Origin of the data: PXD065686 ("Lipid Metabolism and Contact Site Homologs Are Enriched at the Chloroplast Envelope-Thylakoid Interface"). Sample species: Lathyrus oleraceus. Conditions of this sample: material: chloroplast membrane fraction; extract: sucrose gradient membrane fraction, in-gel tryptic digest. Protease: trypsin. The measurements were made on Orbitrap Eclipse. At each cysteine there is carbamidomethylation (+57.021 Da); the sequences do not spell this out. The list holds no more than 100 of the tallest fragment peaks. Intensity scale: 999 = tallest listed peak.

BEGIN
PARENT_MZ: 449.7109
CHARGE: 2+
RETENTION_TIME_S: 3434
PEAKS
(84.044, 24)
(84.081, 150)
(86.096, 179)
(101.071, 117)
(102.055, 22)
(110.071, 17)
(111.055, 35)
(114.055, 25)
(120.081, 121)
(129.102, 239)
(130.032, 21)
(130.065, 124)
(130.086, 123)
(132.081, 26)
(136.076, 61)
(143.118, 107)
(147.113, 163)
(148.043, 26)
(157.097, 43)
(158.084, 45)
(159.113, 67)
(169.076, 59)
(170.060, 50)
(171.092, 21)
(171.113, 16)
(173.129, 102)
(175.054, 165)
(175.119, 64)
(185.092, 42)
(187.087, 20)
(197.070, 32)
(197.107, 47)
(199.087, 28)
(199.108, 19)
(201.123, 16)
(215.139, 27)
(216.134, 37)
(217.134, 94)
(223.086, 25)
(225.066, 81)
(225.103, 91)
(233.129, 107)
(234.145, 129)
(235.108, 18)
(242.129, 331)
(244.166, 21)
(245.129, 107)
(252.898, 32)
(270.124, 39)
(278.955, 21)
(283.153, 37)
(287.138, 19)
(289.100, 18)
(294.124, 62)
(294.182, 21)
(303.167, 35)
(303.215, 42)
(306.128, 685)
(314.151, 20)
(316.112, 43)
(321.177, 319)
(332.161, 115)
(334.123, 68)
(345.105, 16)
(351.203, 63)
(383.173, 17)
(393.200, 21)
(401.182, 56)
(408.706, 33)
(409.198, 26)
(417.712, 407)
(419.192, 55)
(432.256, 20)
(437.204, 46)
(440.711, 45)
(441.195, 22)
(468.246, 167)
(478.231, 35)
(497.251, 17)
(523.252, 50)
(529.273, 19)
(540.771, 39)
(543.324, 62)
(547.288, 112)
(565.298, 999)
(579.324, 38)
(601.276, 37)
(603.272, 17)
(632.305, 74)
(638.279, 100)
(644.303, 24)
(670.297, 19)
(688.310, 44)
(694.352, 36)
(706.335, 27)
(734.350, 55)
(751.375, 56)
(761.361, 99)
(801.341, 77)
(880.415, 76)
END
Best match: M[+15.9949]WPFSSK
Estimated probability: 99%
Modified residues: oxidation on M1
Theoretical neutral mass: 897.4055 Da
Precursor mass error: +2.0 ppm
Matched intensity: 52%
Source protein: Short-chain dehydrogenase TIC 32, chloroplastic (TIC32, Q6RVV4)
Position in protein: 1-7
Order taken from the database: none
Annotated peaks:
565.30 y5
306.13 a2
417.71 precursor-CH4SO²⁺
321.18 y3
129.10 y1-H2O
468.25 y4
147.11 y1
84.08 imm. K-NH3
234.15 y2
130.09 y1-NH3
120.08 imm. F
332.16 internal PFS
547.29 y5-H2O
334.12 b2
751.38 y6
734.35 y6-NH3
419.19 internal PFSS
688.31 b6-CH4SO
316.11 b2-H2O
270.12 b2-CH4SO
283.15 y5²⁺
216.13 y2-H2O
601.28 b5-CH4SO
303.17 y3-H2O
441.20 precursor-NH3²⁺
314.15 internal PFS-H2O
Further peaks fit a co-eluting peptide: GLPSIGEDFEKR (3+), giving b2 171.11, y1 175.12, y2 303.22, y3 432.26, y4 579.32, y5 694.35, y7 880.42